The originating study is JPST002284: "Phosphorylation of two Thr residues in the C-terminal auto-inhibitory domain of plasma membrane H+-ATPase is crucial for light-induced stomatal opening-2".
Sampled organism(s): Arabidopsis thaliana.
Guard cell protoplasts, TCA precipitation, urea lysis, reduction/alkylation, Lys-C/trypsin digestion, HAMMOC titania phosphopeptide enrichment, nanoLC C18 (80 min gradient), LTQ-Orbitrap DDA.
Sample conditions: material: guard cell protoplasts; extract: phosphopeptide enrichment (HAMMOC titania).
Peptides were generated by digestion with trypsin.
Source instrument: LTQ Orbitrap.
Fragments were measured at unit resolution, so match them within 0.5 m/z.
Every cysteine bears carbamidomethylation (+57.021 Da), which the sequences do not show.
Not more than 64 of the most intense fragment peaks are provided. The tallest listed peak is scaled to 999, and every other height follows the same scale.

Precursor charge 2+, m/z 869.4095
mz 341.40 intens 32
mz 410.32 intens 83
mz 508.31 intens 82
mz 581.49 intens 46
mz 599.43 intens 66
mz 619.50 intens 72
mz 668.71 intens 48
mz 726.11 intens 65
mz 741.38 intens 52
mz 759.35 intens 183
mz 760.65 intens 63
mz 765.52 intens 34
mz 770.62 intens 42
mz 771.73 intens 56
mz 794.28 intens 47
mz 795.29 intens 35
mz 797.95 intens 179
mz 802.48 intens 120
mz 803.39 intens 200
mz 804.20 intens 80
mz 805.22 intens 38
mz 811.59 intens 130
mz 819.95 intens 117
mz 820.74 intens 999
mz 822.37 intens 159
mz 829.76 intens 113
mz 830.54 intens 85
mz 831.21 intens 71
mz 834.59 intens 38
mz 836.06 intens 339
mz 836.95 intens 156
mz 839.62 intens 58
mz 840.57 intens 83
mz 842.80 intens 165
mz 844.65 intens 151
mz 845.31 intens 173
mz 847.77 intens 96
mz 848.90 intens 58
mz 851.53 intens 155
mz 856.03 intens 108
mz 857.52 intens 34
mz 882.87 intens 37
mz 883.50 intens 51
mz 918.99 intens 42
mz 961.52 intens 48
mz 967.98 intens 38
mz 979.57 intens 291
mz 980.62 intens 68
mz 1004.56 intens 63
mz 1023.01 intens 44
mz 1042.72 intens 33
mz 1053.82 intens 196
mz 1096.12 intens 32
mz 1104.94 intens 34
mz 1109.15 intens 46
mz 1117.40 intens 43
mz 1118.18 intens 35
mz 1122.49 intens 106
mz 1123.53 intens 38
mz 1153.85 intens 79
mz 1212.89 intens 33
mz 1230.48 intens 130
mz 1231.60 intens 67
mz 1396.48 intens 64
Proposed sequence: VKEELCPSSSLPS(+79.97)PK
Confidence: almost certain, 99%
Other candidates: none found
Error: -0.7 ppm; Measured neutral mass: 1736.804 Da; Order taken from the database: K2-L5, P7-S10, P12-K15
Assignments:
| m/z | ion |
|---|---|
| 410.32 | y4-H3PO4 |
| 508.31 | y4 |
| 581.49 | b5-H2O |
| 599.43 | b5 |
| 741.38 | b6-H2O |
| 759.35 | b6 |
| 819.95 | y14++ |
| 820.74 | prec-H3PO4++ |
| 961.52 | y9-H2O |
| 979.57 | y9 |
| 980.62 | y9 iso1 |
| 1117.40 | b10 |
| 1122.49 | y10-NH3 |
| 1123.53 | y10-NH3 iso1 |
| 1230.48 | b11 |
| 1231.60 | b11 iso1 |
| 1396.48 | b13-H3PO4 |